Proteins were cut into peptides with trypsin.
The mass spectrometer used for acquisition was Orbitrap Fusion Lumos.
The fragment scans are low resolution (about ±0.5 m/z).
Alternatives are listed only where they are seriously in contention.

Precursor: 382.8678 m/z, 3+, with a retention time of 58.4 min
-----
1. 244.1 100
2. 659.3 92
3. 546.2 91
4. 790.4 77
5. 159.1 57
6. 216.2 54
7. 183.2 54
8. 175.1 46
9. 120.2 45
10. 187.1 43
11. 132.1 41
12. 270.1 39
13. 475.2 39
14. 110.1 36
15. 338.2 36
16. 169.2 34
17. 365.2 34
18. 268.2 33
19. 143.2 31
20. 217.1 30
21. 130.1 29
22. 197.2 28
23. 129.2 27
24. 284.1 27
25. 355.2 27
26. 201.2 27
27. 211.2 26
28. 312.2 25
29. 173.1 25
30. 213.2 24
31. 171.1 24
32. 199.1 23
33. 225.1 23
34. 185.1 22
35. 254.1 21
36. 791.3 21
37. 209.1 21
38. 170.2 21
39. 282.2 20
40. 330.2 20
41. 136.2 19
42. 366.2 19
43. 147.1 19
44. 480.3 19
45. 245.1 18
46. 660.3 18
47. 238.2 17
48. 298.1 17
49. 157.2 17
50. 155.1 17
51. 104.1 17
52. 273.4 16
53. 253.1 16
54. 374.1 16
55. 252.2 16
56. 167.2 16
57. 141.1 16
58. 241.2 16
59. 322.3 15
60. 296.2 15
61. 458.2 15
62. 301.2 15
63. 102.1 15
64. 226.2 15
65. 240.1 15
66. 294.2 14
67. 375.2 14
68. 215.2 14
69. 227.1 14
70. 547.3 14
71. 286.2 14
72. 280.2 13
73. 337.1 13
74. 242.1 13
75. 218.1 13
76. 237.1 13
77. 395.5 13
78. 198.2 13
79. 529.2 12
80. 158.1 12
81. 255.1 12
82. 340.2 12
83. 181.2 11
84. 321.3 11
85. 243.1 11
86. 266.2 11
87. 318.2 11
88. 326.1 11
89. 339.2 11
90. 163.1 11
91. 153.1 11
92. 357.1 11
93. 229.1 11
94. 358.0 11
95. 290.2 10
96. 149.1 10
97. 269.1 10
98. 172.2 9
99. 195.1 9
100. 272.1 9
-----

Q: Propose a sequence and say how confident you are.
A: LGWMLAHYR, almost certain

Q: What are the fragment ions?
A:
m/z 175.1: y1
m/z 338.2: y2
m/z 475.2: y3
m/z 546.2: y4
m/z 659.3: y5
m/z 330.2: y5^2+
m/z 790.4: y6
m/z 171.1: b2
m/z 357.1: b3
m/z 301.2: b5^2+
m/z 458.2: y3-NH3
m/z 143.2: a2
m/z 104.1: M immonium
m/z 110.1: H immonium
m/z 159.1: W immonium
m/z 547.3: y4 M+1
m/z 660.3: y5 M+1
m/z 791.3: y6 M+1